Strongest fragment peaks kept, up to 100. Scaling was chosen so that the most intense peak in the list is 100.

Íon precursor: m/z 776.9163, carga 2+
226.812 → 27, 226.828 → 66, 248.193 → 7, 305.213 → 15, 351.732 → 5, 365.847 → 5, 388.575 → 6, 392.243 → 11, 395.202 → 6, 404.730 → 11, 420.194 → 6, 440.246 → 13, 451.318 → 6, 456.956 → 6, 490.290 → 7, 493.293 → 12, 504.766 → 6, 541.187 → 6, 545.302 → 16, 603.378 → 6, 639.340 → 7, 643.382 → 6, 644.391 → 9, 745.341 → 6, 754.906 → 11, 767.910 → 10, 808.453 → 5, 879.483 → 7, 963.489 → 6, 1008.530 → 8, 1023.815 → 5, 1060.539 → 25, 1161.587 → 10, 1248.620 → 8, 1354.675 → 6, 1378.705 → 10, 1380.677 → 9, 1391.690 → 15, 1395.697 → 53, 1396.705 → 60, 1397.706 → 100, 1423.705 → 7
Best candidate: [TMTpro]-STPFAAQ[Deamidated]VAAER
ID confidence: near certain
Could also be: n/a
Modifications: a TMTpro tag on the N-terminus and deamidation on Q7
Chemical formula: C62[13C]7H110N16[15N]2O22
Monoisotopic mass: 1551.8218 Da
Precursor error: -2.4 ppm
Explained intensity: 21%
Cleavages seen: 7 of 11
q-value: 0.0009
Precursor neutral mass: 1551.818 Da
Residues whose order the peaks leave open: F4-A5, V8-E11
Fragment annotation: {"y5+": 545.30, "y9+": 963.49, "y10+": 1060.54, "y11+": 1161.59, "b1+": 392.24, "b2+": 493.29, "b5+": 808.45, "b6+": 879.48, "b7+": 1008.53, "b11+": 1378.71, "p-H2O++": 767.91, "whole tag": 305.21}

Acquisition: Cleaved with trypsin. Acquisition instrument: Orbitrap Fusion Lumos.